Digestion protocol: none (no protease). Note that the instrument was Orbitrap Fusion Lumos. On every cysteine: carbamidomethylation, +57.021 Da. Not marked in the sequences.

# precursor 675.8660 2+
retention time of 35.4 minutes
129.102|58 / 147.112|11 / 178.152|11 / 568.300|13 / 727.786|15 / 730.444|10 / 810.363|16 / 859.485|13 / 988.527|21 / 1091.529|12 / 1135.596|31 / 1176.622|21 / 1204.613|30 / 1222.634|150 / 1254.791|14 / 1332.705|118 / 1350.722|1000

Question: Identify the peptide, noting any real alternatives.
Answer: KSFEEKVENLK
ID confidence: 99%
Not ruled out: none in contention

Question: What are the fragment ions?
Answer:
y1-H2O+	129.10
y1+	147.11
y9++	568.30
y6+	730.44
y7+	859.49
y8+	988.53
b9+	1091.53
y9+	1135.60
a10+	1176.62
b10+	1204.61
y10+	1222.63
precursor+	1350.72